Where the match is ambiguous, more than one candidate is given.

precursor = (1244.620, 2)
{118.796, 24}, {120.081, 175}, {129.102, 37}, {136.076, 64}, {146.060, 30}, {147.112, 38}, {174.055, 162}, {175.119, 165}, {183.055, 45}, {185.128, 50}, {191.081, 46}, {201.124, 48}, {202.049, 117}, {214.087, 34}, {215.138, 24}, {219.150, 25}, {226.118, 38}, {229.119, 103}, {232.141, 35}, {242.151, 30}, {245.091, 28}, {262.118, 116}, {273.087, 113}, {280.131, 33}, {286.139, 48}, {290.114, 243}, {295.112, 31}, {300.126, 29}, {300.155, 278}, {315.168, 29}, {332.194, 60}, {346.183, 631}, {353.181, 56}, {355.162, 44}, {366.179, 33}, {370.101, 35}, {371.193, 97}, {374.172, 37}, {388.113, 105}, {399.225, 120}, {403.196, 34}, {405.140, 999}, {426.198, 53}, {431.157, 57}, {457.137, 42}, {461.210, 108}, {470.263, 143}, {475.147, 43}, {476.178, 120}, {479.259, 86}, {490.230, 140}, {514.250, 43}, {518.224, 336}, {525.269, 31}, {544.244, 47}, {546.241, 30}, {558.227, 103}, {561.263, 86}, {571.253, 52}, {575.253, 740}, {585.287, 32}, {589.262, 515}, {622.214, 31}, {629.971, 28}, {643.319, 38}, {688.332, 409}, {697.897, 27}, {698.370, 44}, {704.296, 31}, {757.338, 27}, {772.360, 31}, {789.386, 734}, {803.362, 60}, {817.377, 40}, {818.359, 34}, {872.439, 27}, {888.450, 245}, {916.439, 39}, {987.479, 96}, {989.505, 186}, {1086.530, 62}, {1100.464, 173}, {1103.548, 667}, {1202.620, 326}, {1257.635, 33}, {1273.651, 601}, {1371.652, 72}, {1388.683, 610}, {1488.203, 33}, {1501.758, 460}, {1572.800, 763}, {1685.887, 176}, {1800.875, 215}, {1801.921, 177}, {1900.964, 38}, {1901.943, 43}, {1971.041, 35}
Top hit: W(diox)ADLAVDIALDAVNTVTINDNGR (prob. 0.90)
PTMs: dioxidation on W1; Elemental formula: C106H170N30O39; Bonds covered: 20 of 22; Protein's organism: Spodoptera frugiperda
What each peak is: {"175.119": "y1", "185.128": "internal-LA", "191.081": "a1", "201.124": "internal-TV", "215.138": "internal-TI", "229.119": "internal-DL", "232.141": "y2", "262.118": "a2", "286.139": "internal-AVD", "290.114": "b2", "300.155": "internal-ADL", "315.168": "internal-VNT", "346.183": "y3", "371.193": "internal-ADLA", "399.225": "internal-DLAV", "405.140": "b3", "461.210": "y4", "490.230": "a4", "518.224": "b4", "558.227": "y5-NH3", "561.263": "a5", "571.253": "b5-H2O", "575.253": "y5", "589.262": "b5", "688.332": "b6", "772.360": "y7-NH3", "789.386": "y7", "803.362": "b7", "888.450": "y8", "916.439": "b8", "987.479": "b9", "989.505": "y9", "1086.530": "y10-NH3", "1103.548": "y10", "1202.620": "y11", "1273.651": "y12", "1371.652": "y13-NH3", "1388.683": "y13", "1501.758": "y14", "1572.800": "y15", "1685.887": "y16", "1971.041": "y19"}

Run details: The study's record names Spodoptera frugiperda and Trichoplusia ni. Sample details: strain: Sf21; material: cells; extract: tryptic peptides, high pH reversed-phase prefractionated; method: MaxQuant Andromeda peak list, HCD FTMS. Digestion enzyme: trypsin. Note that fragments of known charge are reported as if singly charged.